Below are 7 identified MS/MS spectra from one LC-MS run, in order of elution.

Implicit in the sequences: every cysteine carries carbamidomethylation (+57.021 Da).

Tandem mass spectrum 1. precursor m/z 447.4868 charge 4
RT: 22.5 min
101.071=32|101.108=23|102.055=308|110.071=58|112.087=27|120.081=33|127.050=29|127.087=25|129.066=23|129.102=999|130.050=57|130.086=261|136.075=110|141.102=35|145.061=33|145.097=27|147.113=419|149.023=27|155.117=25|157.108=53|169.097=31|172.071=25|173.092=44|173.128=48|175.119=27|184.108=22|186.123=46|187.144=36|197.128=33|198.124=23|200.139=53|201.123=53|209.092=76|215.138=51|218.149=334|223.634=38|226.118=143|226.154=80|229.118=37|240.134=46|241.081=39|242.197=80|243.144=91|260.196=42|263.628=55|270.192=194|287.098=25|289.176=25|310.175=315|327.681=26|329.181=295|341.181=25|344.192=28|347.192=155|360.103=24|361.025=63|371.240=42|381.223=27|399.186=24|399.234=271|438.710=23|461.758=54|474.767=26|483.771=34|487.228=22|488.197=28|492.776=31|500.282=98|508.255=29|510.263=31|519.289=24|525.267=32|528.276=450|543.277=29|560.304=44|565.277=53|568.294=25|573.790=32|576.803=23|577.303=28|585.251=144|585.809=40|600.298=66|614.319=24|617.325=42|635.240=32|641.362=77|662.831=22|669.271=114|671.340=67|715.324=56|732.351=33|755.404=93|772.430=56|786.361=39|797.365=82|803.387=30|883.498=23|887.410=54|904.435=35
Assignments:
101.108,imm. K
102.055,imm. E
112.087,imm. R-NH3
127.087,b(2)-NH3(2+)
129.102,y(1)-H2O
130.086,y(1)-NH3
145.097,internal TA-CO
147.113,y(1)
172.071,internal GN
173.092,internal TA
200.139,y(2)-H2O
201.123,y(2)-NH3
218.149,y(2)
223.634,y(4)(2+)
229.118,internal VE
242.197,a(2)
243.144,internal NK
270.192,b(2)
287.098,internal N[Deamidated]GN
329.181,y(3)-H2O
344.192,internal NKT
347.192,y(3)
371.240,a(3)
381.223,b(3)-H2O
399.234,b(3)
483.771,b(8)-H2O(2+)
492.776,b(8)(2+)
500.282,a(4)
508.255,y(10)-NH3(2+)
510.263,b(4)-H2O
519.289,b(9)-H2O(2+)
528.276,b(4)
543.277,y(5)-NH3
560.304,y(5)
565.277,y(11)-NH3(2+)
573.790,y(11)(2+)
576.803,b(10)-H2O(2+)
577.303,b(10)-H2O(2+)+i
585.809,b(10)(2+)
600.298,y(6)-NH3
614.319,b(11)(2+)
617.325,y(6)
641.362,b(5)
662.831,b(12)-NH3(2+)
671.340,b(12)(2+)
715.324,y(7)-NH3
732.351,y(7)
755.404,b(6)
786.361,y(8)-NH3
803.387,y(8)
883.498,b(7)
887.410,y(9)-NH3
904.435,y(9)
Assignment: RIEELNKTAN[Deamidated]GNVEAK - 0.99
Share of listed intensity explained: 69% | Observed mass: 1785.918 Da

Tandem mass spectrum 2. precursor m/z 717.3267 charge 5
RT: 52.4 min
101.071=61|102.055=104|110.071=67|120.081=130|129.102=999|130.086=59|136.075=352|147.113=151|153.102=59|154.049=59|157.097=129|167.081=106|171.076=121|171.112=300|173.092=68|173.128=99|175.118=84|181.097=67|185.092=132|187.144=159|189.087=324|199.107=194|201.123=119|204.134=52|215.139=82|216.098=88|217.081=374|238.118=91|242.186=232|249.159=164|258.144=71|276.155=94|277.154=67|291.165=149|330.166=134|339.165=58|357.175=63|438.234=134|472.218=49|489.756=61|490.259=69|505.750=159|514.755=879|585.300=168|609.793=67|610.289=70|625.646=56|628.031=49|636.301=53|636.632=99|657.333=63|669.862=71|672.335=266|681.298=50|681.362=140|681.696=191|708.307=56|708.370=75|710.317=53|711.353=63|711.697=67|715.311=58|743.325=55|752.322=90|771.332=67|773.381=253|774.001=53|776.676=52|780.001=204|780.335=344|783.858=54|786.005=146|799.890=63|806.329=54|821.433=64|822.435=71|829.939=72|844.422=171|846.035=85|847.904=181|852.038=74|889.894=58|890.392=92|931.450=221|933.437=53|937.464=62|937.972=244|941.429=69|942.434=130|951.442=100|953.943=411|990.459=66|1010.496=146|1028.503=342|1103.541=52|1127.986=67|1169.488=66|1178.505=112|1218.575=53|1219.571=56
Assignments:
101.071,imm. Q
102.055,imm. E
110.071,imm. H
120.081,imm. F
129.102,y(1)-H2O
130.086,y(1)-NH3
136.075,imm. Y
147.113,y(1)
189.087,a(2)
204.134,y(2)
217.081,b(2)
291.165,y(3)
357.175,internal TPSA
438.234,y(4)
505.750,y(10)-H2O(2+)
514.755,y(10)(2+)
585.300,y(5)
672.335,y(6)
752.322,b(20)(3+)
773.381,y(7)
786.005,b(21)(3+)
844.422,y(8)
852.038,b(23)(3+)
931.450,y(9)
1010.496,y(10)-H2O
1028.503,y(10)
1127.986,b(20)(2+)
1169.488,b(21)-H2O(2+)
1178.505,b(21)(2+)
Assignment: SEESSHYSTEKESEKTAESQTPTPSATSFFSGK with an M+1 precursor - 0.90
Share of listed intensity explained: 47% | From protein: Double-stranded RNA-specific adenosine deaminase (ADAR, P55265) | Taxon: Homo sapiens | Observed mass: 3581.597 Da (M+1 peak)

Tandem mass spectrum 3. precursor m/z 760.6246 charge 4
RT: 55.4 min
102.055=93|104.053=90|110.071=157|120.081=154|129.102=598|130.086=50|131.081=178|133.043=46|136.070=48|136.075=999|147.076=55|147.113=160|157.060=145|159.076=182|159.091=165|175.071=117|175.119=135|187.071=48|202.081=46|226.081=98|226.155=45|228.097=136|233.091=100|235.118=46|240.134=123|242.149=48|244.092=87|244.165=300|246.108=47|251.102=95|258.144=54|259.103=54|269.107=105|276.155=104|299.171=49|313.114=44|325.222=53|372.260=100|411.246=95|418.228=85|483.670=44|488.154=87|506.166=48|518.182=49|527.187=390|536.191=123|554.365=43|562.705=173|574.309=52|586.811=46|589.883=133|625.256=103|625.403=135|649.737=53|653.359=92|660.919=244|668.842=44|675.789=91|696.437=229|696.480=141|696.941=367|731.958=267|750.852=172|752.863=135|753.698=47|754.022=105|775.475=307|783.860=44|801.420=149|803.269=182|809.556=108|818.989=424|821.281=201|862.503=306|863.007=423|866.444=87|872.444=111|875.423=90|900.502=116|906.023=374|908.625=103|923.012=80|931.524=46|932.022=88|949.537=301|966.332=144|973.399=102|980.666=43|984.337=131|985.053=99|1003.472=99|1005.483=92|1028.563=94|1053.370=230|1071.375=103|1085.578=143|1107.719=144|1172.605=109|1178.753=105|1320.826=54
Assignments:
129.102,y(1)-H2O
130.086,y(1)-NH3
131.081,internal SA-CO
133.043,imm. C(cam)
136.075,imm. Y
147.076,internal SS-CO
147.113,y(1)
157.060,internal SS-H2O
159.076,internal SA
175.071,internal SS
202.081,b(3)
226.155,y(2)-H2O
228.097,internal SAS-H2O
233.091,internal SY-H2O
242.149,internal AAV
244.165,y(2)
246.108,internal SAS
251.102,internal SY
259.103,b(4)
299.171,internal GAAV
325.222,internal PVK
372.260,y(3)
488.154,b(6)-H2O
506.166,b(6)
554.365,y(11)(2+)
589.883,y(12)(2+)
625.403,y(13)(2+)
660.919,y(14)(2+)
696.437,y(15)(2+)
696.480,y(6)
696.941,y(15)(2+)+i
731.958,y(16)(2+)
775.475,y(17)(2+)
803.269,b(11)-H2O
809.556,y(7)
818.989,y(18)(2+)
821.281,b(11)
862.503,y(19)(2+)
863.007,y(19)(2+)+i
906.023,y(20)(2+)
908.625,y(8)
949.537,y(21)(2+)
966.332,b(12)-H2O
984.337,b(12)
985.053,y(22)(2+)
1028.563,y(23)(2+)
1053.370,b(13)-H2O
1071.375,b(13)
1107.719,y(11)
1178.753,y(12)
1320.826,y(14)
Assignment: SGGGSCGGGGSYSASSSSSAAAAAGAAVLPVKKPK - 0.99
Share of listed intensity explained: 65% | From protein: Polycomb protein SUZ12 (SUZ12, Q15022) | Taxon: Homo sapiens | Observed mass: 3038.469 Da

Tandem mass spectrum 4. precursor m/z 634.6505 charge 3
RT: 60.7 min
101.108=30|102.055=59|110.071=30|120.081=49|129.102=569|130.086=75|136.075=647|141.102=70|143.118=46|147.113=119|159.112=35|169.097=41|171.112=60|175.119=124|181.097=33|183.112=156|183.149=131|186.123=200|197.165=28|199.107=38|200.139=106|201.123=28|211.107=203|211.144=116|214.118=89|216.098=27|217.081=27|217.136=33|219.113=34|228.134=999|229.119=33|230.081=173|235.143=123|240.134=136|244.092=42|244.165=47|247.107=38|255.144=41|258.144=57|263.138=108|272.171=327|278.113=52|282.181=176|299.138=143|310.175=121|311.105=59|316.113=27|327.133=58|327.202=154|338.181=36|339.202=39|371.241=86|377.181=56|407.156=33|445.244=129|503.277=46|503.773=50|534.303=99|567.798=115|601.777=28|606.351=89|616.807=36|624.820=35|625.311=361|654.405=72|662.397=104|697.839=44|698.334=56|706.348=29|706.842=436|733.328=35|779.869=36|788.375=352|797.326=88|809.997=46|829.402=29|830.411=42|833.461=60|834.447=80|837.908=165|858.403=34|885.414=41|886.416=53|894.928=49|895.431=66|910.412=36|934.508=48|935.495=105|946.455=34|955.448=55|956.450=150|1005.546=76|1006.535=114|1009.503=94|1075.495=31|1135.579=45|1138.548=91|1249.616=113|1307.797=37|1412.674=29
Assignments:
101.108,imm. K
102.055,imm. E
136.075,imm. Y
175.119,y(1)
186.123,y(3)(2+)
200.139,a(2)
211.107,b(2)-NH3
214.118,internal NV
228.134,b(2)
235.143,internal VY-CO
255.144,y(2)-NH3
263.138,internal VY
272.171,y(2)
299.138,internal YY-CO
310.175,b(3)-NH3
316.113,internal N[Deamidated]EA
327.133,internal YY
327.202,b(3)
371.241,y(3)
377.181,internal NVY
503.277,y(9)(2+)
534.303,y(4)
567.798,y(10)(2+)
625.311,y(11)(2+)
662.397,y(5)
697.839,y(12)-H2O(2+)
698.334,y(12)-NH3(2+)
706.842,y(12)(2+)
788.375,y(13)(2+)
829.402,y(14)-NH3(2+)
833.461,y(7)
837.908,y(14)(2+)
886.416,y(15)-NH3(2+)
894.928,y(15)(2+)
895.431,y(15)(2+)+i
934.508,y(8)
1005.546,y(9)
1249.616,y(11)
1412.674,y(12)
Assignment: INVYYN[Deamidated]EATGNKYVPR - 0.90 / INVYYNEATGN[Deamidated]KYVPR - 0.10
Share of listed intensity explained: 58% | From protein: Tubulin beta-2B chain (TUBB2B, Q9BVA1) | Taxon: Homo sapiens | Observed mass: 1900.930 Da

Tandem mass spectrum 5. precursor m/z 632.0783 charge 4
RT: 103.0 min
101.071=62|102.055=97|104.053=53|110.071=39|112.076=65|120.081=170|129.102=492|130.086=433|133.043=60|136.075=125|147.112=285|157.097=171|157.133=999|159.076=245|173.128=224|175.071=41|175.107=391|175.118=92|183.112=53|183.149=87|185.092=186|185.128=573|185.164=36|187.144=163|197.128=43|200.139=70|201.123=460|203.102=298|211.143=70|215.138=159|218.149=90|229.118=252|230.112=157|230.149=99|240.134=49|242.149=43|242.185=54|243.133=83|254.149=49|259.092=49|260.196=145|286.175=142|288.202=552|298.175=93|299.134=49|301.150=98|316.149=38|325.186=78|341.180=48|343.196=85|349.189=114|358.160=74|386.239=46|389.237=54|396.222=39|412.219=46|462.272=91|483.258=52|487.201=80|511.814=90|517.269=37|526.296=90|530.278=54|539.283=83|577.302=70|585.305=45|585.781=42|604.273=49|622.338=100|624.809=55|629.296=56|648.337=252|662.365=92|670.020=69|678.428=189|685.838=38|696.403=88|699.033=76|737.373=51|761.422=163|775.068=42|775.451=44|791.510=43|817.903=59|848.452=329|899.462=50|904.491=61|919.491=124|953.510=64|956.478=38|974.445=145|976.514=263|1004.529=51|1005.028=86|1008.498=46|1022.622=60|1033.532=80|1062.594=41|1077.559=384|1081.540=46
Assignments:
101.071,imm. Q
102.055,imm. E
110.071,imm. H
129.102,y(1)-H2O
130.086,y(1)-NH3
133.043,imm. C(cam)
147.112,y(1)
175.107,a(2)
185.092,b(2)-H2O
203.102,b(2)
242.185,y(2)-H2O
260.196,y(2)
298.175,b(3)-H2O
316.149,internal LDS
389.237,y(3)
526.296,y(4)
585.781,y(10)(2+)
629.296,y(11)(2+)
670.020,y(18)(3+)
685.838,y(12)(2+)
696.403,y(6)
699.033,y(19)(3+)
737.373,y(20)(3+)
775.068,y(21)(3+)
899.462,y(16)(2+)
953.510,y(8)
1004.529,y(18)(2+)
1005.028,y(18)(2+)+i
Assignment: TTLDSPLGKLELSGCEQGLHEIK - 0.99
Share of listed intensity explained: 27% | From protein: Methylated-DNA--protein-cysteine methyltransferase (MGMT, P16455) | Taxon: Homo sapiens | Observed mass: 2524.284 Da

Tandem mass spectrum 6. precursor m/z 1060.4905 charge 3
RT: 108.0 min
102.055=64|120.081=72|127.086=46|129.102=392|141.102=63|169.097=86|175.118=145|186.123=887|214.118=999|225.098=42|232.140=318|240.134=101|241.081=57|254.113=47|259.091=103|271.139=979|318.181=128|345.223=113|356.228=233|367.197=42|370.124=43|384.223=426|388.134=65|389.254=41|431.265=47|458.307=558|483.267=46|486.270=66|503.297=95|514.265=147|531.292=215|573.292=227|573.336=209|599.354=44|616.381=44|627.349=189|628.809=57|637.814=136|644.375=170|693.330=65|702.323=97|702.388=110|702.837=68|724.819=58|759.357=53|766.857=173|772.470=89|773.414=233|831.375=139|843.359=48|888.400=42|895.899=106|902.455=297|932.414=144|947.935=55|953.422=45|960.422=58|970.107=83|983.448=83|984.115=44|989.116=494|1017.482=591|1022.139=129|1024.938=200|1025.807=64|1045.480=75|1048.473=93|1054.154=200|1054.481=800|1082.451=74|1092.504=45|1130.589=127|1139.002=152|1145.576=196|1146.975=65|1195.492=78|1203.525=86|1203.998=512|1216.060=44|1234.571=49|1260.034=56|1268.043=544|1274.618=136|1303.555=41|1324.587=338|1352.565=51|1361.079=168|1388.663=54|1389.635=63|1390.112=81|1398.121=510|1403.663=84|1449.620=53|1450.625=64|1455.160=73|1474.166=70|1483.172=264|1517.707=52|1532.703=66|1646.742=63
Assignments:
102.055,imm. E
120.081,imm. F
175.118,y(1)
186.123,a(2)
214.118,b(2)
232.140,y(2)
241.081,internal EE-H2O
254.113,b(3)-NH3
259.091,internal EE
271.139,b(3)
318.181,internal GIF
345.223,y(3)
356.228,a(4)
367.197,b(4)-NH3
370.124,internal EEE-H2O
384.223,b(4)
388.134,internal EEE
389.254,internal FLK
431.265,internal GIFL
458.307,y(4)
503.297,a(5)
514.265,b(5)-NH3
531.292,b(5)
573.292,y(10)(2+)
573.336,y(5)
616.381,a(6)
627.349,b(6)-NH3
628.809,y(11)-H2O(2+)
637.814,y(11)(2+)
644.375,b(6)
693.330,y(12)-H2O(2+)
759.357,b(13)(2+)
766.857,y(13)(2+)
772.470,b(7)
773.414,y(7)
831.375,y(14)(2+)
888.400,b(15)(2+)
895.899,y(15)(2+)
902.455,y(8)
960.422,y(16)(2+)
970.107,y(24)(3+)
989.116,y(25)(3+)
1017.482,y(9)
1022.139,y(26)(3+)
1024.938,y(17)(2+)
1054.154,parent-H2O(3+)
1054.481,parent-NH3(3+)
1082.451,y(18)(2+)
1130.589,b(10)
1139.002,b(19)(2+)
1145.576,y(10)
1146.975,y(19)(2+)
1195.492,y(20)-NH3(2+)
1203.525,b(20)(2+)
1203.998,y(20)(2+)
1268.043,y(21)(2+)
1274.618,y(11)
1303.555,b(22)(2+)
1324.587,y(22)(2+)
1352.565,b(23)-NH3(2+)
1361.079,b(23)(2+)
1388.663,b(12)
1398.121,y(23)(2+)
1403.663,y(12)
1474.166,b(25)(2+)
1483.172,y(25)(2+)
1517.707,b(13)
1532.703,y(13)
1646.742,b(14)
Assignment: NVGIFLKNEDEEEEEEEKDEAEDLLGR with an M+1 precursor - 0.90
Share of listed intensity explained: 86% | From protein: FACT complex subunit SPT16 (SUPT16H, Q9Y5B9) | Taxon: Homo sapiens | Observed mass: 3178.450 Da (M+1 peak)

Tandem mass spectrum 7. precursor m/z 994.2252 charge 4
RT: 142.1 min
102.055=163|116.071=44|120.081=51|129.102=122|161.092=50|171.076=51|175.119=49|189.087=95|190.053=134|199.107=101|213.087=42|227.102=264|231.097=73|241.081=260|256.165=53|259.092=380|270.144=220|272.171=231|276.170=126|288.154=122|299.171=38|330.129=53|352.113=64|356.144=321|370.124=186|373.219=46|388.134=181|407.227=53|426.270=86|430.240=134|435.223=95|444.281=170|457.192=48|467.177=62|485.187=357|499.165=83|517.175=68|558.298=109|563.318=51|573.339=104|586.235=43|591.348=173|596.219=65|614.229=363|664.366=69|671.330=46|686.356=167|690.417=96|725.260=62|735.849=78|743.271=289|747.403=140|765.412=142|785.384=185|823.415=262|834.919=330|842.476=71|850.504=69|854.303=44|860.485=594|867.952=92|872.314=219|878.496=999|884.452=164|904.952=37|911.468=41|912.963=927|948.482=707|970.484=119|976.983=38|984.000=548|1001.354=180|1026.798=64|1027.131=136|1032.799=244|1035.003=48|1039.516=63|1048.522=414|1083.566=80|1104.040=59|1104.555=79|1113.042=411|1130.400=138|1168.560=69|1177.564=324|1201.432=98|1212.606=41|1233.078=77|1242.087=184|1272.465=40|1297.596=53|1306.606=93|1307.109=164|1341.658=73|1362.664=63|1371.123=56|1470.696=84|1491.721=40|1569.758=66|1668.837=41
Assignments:
102.055,imm. E
120.081,imm. F
161.092,a(2)
171.076,b(2)-H2O
175.119,y(1)
189.087,b(2)
199.107,internal TP
227.102,internal PE
231.097,internal EE-CO
241.081,internal EE-H2O
256.165,internal GVV
259.092,internal EE
270.144,b(3)-H2O
272.171,y(2)
276.170,internal FK
288.154,b(3)
299.171,internal AAGV
330.129,internal EEA
356.144,internal PEE
370.124,internal EEE-H2O
373.219,y(3)
388.134,internal EEE
407.227,a(4)
430.240,y(4)
435.223,b(4)
444.281,internal KTTI
485.187,internal PEEE
517.175,internal EEEE
558.298,y(5)
563.318,b(5)
614.229,internal PEEEE
664.366,b(6)
671.330,y(11)(2+)
686.356,y(6)
735.849,y(12)(2+)
743.271,internal PEEEEE
747.403,b(7)-H2O
765.412,b(7)
785.384,y(13)(2+)
823.415,y(7)
834.919,y(14)(2+)
850.504,a(8)
860.485,b(8)-H2O
878.496,b(8)
884.452,y(15)(2+)
912.963,y(16)(2+)
948.482,y(17)(2+)
970.484,y(8)
984.000,y(18)(2+)
1032.799,y(27)(3+)
1039.516,y(19)-H2O(2+)
1048.522,y(19)(2+)
1083.566,y(9)
1104.040,y(20)-H2O(2+)
1113.042,y(20)(2+)
1168.560,y(21)-H2O(2+)
1177.564,y(21)(2+)
1212.606,y(10)
1233.078,y(22)-H2O(2+)
1242.087,y(22)(2+)
1297.596,y(23)-H2O(2+)
1306.606,y(23)(2+)
1307.109,y(23)(2+)+i
1341.658,y(11)
1362.664,b(12)
1371.123,y(24)(2+)
1470.696,y(12)
1491.721,b(13)
1569.758,y(13)
1668.837,y(14)
Assignment: STVFKTTIPEEEEEEEEAAGVVVEEELFHQQGTPR - 0.99
Share of listed intensity explained: 84% | From protein: Lamin-B1 (LMNB1, P20700) | Taxon: Homo sapiens | Observed mass: 3972.872 Da

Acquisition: The sample comes from Homo sapiens. The sample: method: strong cation exchange fractionation; extract: strong cation exchange peptide fraction; fraction: SCX fraction 5. Enzyme used for proteolysis: trypsin. How were the ions fragmented? By HCD.